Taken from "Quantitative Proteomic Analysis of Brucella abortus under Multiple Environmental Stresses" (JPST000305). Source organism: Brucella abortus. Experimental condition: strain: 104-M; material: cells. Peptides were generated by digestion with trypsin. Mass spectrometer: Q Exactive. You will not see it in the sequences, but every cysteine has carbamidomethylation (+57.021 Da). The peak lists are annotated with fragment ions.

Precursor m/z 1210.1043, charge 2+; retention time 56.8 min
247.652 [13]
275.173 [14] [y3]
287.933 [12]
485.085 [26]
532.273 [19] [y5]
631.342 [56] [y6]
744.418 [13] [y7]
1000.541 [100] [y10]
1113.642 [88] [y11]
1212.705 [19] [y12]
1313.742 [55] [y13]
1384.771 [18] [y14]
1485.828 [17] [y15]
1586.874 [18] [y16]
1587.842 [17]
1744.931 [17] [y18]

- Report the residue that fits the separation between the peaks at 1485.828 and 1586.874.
  A residue mass of 101.048, that of threonine (T), matches the observed gap of 101.046.

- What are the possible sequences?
  TNDTAGDGTTTATVLGQAIVQEGAK
Certainty: 99%

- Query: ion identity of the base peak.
  The peak at m/z 1000.541 is y10: the last 10 residues (GQAIVQEGAK), charge 1+.

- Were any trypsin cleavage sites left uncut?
  It has none.